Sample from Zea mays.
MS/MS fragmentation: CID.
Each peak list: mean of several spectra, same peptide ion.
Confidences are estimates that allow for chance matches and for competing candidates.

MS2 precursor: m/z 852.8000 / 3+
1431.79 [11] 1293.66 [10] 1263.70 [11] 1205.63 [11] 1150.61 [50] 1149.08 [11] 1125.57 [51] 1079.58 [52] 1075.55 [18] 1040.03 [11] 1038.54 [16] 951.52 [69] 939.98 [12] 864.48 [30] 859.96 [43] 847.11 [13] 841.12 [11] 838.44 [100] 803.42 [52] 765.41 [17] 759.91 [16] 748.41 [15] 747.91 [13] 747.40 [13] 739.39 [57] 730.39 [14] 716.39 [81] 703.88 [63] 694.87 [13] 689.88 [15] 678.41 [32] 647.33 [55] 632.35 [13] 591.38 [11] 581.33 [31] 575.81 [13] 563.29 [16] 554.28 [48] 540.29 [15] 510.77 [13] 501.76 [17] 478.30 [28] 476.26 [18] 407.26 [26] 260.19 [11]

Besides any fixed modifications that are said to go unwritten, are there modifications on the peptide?
Yes, this peptide carries carbamidomethylation on C18.

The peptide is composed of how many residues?
A total of 24 residues.

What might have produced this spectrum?
LRPVDPSVSSSPALAQLC(cam)SLAFIK
Certainty: very strong
Alternatives: none close

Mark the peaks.
m/z 260.19: y2
m/z 407.26: y3
m/z 478.30: y4
m/z 591.38: y5
m/z 838.44: y7
m/z 1079.58: y9
m/z 540.29: y9(2+)
m/z 1150.61: y10
m/z 575.81: y10(2+)
m/z 1263.70: y11
m/z 632.35: y11(2+)
m/z 1431.79: y13
m/z 716.39: y13(2+)
m/z 759.91: y14(2+)
m/z 581.33: b5
m/z 765.41: b7
m/z 864.48: b8
m/z 951.52: b9
m/z 476.26: b9(2+)
m/z 1038.54: b10
m/z 1125.57: b11
m/z 563.29: b11(2+)
m/z 1293.66: b13
m/z 647.33: b13(2+)
m/z 703.88: b14(2+)
m/z 739.39: b15(2+)
m/z 803.42: b16(2+)
m/z 859.96: b17(2+)
m/z 939.98: b18(2+)
m/z 1040.03: b20(2+)
m/z 1075.55: b21(2+)
m/z 1149.08: b22(2+)
m/z 1205.63: b23(2+)
m/z 747.40: b7-H2O
m/z 510.77: b10-H2O(2+)
m/z 554.28: b11-H2O(2+)
m/z 694.87: b14-H2O(2+)
m/z 730.39: b15-H2O(2+)
m/z 847.11: parent-NH3(3+)

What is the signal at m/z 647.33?
Ion b13(2+) is the peak at m/z 647.33: the first 13 residues (LRPVDPSVSSSPA), charge 2+.

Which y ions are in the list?
y2, y3, y4, y5, y7, y9, y10, y11, y13 and y14.

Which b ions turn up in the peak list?
b5, b7, b8, b9, b10, b11, b13, b14, b15, b16, b17, b18, b20, b21, b22 and b23.